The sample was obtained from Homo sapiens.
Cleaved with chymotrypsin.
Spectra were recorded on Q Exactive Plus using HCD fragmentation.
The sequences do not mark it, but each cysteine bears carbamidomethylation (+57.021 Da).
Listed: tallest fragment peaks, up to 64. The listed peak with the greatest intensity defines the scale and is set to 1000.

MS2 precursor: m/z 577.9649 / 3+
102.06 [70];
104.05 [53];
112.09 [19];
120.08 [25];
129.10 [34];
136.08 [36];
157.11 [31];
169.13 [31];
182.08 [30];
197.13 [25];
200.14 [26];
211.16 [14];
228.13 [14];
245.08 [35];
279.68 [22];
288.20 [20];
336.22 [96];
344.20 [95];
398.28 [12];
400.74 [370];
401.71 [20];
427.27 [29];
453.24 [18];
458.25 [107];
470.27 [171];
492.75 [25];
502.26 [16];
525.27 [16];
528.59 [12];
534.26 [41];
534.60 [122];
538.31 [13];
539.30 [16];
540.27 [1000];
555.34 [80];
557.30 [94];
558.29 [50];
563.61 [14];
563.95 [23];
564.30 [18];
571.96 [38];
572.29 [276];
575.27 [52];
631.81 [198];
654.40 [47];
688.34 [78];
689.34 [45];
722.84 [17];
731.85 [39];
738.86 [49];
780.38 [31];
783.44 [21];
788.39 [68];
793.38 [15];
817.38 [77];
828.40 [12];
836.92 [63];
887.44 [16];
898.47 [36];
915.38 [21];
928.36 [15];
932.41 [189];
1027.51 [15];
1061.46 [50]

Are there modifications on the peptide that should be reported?
No, none.

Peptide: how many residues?
14 residues.

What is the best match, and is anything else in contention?
RVVDSMEDEVQRRL
Conf.: almost certain, 99%

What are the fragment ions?
288.20 y2; 336.22 y5(2+); 400.74 y6(2+); 458.25 y7(2+); 631.81 y10(2+); 738.86 y12(2+); 788.39 y13(2+); 470.27 b4; 557.30 b5; 688.34 b6; 817.38 b7; 932.41 b8; 1061.46 b9; 722.84 b12(2+); 427.27 y3-NH3; 555.34 y4-NH3; 654.40 y5-NH3; 783.44 y6-NH3; 898.47 y7-NH3; 1027.51 y8-NH3; 120.08 b2-NH3(2+); 453.24 b4-NH3; 915.38 b8-NH3; 571.96 prec-H2O(3+); 572.29 prec-NH3(3+); 200.14 internal VQ-CO; 228.13 internal VQ; 245.08 internal ED; 102.06 immonium E; 104.05 immonium M; 112.09 immonium R-NH3

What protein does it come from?
Phenylalanine--tRNA ligase alpha subunit (FARSA, Q9Y285), residues 127 to 140.

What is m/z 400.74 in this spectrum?
Peak m/z 400.74 -> y6(2+): the last 6 residues (EVQRRL), charge 2+.